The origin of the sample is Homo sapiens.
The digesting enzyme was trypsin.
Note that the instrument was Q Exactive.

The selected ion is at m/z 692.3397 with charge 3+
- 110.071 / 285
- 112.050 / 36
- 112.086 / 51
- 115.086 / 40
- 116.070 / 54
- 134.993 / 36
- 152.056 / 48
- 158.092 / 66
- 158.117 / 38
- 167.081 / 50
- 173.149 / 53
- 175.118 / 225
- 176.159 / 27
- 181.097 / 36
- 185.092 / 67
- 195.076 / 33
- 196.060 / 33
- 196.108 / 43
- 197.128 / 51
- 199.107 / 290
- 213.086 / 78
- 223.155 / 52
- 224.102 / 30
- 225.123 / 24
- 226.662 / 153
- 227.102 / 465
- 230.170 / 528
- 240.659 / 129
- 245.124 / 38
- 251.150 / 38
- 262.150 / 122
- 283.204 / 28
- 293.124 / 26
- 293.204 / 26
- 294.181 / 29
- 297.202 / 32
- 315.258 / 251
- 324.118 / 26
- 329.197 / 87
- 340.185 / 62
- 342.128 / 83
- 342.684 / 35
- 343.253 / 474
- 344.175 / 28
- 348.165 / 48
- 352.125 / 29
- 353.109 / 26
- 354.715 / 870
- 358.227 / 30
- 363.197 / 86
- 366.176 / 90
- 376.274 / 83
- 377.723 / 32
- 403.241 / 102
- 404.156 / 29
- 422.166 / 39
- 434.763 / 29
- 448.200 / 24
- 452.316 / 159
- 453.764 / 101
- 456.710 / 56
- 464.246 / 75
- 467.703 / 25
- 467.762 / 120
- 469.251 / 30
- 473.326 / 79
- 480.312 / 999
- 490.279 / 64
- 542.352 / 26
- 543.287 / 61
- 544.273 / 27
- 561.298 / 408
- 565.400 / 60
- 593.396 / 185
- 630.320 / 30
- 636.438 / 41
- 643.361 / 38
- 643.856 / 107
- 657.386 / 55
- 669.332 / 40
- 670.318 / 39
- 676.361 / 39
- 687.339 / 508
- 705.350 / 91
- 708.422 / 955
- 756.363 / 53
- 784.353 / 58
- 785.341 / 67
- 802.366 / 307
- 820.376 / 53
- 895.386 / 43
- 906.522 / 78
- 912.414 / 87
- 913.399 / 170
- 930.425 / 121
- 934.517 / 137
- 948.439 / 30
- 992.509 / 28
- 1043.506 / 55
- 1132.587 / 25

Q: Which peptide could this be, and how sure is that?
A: [TMT6plex]-IHIDPEIQDGS[Phospho]PTTSR
Confidence: 0.99

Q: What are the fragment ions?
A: 175.118 y_1+ | 262.150 y_2+ | 363.197 y_3+ | 464.246 y_4+ | 561.298 y_5+ | 343.253 b_1+ | 480.312 b_2+ | 240.659 b_2++ | 593.396 b_3+ | 297.202 b_3++ | 708.422 b_4+ | 354.715 b_4++ | 403.241 b_5++ | 934.517 b_6+ | 467.762 b_6++ | 158.092 y_1-NH3+ | 245.124 y_2-NH3+ | 543.287 y_5-H2O+ | 544.273 y_5-NH3+ | 630.320 y_6-H3PO4+ | 687.339 y_7-H3PO4+ | 344.175 y_7-H3PO4++ | 802.366 y_8-H3PO4+ | 930.425 y_9-H3PO4+ | 1043.506 y_10-H3PO4+ | 315.258 a_1+ | 452.316 a_2+ | 565.400 a_3+ | 906.522 a_6+ | 181.097 internal PT-H2O | 185.092 internal DP-CO | 199.107 internal PT | 213.086 internal DP | 223.155 internal HI-CO | 227.102 internal PE | 251.150 internal HI | 324.118 internal DPE-H2O | 340.185 internal PEI | 342.128 internal DPE | 366.176 internal HID | 110.071 Imm-H | 112.086 Imm-R-NH3 | 230.170 intact tag

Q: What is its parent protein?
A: PDZ and LIM domain protein 4 (PDLIM4, P50479), residues 102 to 117.

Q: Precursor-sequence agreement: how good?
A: Calc. m/z 692.3384, error +1.8 ppm.

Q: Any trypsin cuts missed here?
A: There are none.

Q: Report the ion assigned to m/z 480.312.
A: m/z 480.312, ion b_2+, the first 2 residues (IH), charge 1+.